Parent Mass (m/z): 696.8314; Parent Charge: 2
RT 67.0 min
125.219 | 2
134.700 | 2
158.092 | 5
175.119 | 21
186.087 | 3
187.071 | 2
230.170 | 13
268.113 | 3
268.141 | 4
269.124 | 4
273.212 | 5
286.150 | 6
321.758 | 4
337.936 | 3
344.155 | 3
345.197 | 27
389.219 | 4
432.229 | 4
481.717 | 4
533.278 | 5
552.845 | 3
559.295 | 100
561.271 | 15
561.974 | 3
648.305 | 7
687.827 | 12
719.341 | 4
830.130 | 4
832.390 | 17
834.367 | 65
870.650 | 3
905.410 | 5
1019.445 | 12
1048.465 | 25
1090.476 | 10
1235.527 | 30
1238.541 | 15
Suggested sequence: (+229.16)-DSESADAGGAQR
Posterior probability: 0.99
Calculated mass: 1391.6480 Da
Error: +0.2 ppm
Bonds covered: 10 of 11
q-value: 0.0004
Observed mass: 1391.648 Da
Order taken from the database: none
Labelled peaks:
158.092 → y1-NH3
175.119 → y1
186.087 → AGG internal
187.071 → AD internal
230.170 → intact tag
286.150 → y2-NH3
345.197 → b1
432.229 → b2
533.278 → a3
559.295 → y6
561.271 → b3
648.305 → b4
687.827 → prec-H2O++
719.341 → b5
832.390 → y9
834.367 → b6
905.410 → b7
1019.445 → b9
1048.465 → y11
1090.476 → b10

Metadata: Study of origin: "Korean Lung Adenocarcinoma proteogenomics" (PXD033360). The sample derives from Homo sapiens. Recorded for this sample: material: lung tissue; clinical group: never-smoker lung adenocarcinoma without EGFR or ALK alteration; extract: tryptic peptides, high-pH reversed-phase fraction, global proteome; fraction: 14. Proteins were subjected to digestion with trypsin. Note that the data were acquired on Q Exactive with HCD fragmentation.